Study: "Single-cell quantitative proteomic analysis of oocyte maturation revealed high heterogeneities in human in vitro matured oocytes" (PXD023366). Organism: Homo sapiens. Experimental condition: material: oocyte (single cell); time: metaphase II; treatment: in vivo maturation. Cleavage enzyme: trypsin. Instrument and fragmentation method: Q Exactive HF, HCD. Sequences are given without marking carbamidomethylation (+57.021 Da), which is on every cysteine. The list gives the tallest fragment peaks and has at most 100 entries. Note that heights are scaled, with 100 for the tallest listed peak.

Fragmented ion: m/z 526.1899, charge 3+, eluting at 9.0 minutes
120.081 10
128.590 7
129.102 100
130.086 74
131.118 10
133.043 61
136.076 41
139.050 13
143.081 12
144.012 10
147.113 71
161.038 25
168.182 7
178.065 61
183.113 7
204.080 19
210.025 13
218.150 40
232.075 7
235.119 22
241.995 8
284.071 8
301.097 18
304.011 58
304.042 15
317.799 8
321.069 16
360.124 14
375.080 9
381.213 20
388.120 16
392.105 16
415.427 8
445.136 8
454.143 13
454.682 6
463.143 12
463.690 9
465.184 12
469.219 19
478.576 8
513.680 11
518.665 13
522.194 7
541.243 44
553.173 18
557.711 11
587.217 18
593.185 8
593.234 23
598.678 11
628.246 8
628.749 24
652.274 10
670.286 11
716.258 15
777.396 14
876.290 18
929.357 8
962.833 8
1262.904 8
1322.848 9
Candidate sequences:
  CCAAADPHECYAK with an aluminium ion in place of three protons (+23.958 Da); the site is not settled (90%)
Protein: Albumin (ALB, P02768)
Location: 384-396
Matched peaks: y1-H2O (129.102), y1-NH3 (130.086), a1 (133.043), imm(Y) (136.076), int AA (143.081), y1 (147.113), int CA-CO (204.080), y2 (218.150), int CA (232.075), int PH (235.119), b2 (321.069), y3 (381.213), b3 (392.105), b4-H2O (445.136), b8++ (454.143), b4 (463.143), y8-NH3++ (513.680), b9++ (518.665), y8++ (522.194), y4 (541.243), y9++ (557.711), y10++ (593.234), b10++ (598.678), y11++ (628.749), y5-H2O (652.274), y5 (670.286)